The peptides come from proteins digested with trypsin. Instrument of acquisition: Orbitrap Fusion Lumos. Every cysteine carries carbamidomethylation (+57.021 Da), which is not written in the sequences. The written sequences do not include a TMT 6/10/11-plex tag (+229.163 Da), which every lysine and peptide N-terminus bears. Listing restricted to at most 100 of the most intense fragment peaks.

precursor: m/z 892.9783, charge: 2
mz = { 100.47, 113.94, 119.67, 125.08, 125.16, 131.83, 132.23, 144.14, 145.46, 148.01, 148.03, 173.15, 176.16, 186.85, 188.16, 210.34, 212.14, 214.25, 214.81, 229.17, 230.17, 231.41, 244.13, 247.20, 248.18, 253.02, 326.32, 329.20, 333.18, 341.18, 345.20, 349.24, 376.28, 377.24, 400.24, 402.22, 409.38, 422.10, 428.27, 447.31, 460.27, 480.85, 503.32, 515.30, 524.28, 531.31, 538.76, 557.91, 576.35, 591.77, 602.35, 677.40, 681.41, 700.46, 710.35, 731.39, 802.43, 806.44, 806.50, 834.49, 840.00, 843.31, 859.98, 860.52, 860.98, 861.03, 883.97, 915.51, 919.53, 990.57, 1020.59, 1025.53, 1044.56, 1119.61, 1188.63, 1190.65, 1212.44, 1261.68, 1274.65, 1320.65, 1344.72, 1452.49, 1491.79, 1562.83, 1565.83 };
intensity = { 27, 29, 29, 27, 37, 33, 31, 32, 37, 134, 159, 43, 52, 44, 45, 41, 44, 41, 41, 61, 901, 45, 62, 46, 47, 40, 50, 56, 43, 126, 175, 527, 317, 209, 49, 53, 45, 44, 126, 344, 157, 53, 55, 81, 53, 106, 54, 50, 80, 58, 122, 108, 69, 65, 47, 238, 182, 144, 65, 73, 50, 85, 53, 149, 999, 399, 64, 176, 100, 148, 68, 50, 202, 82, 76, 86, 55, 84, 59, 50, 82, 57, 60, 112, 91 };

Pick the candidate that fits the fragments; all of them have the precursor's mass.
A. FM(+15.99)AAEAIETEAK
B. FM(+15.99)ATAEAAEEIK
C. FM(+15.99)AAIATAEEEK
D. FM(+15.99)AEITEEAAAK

A

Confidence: 99%
Peak identities:
y1: 376.28
y2: 447.31
y3: 576.35
y4: 677.40
y5: 806.44
y6: 919.53
y7: 990.57
y8: 1119.61
y9: 1190.65
y10: 1261.68
b1: 377.24
b2: 524.28
y11-CH4SO: 1344.72
b2-CH4SO: 460.27
b3-CH4SO: 531.31
b4-CH4SO: 602.35
b5-CH4SO: 731.39
b6-CH4SO: 802.43
b7-CH4SO: 915.51
b8-CH4SO: 1044.56
b10-CH4SO: 1274.65
a1: 349.24
precursor-CH4SO 2+: 860.98
precursor-H2O 2+: 883.97
whole tag: 230.17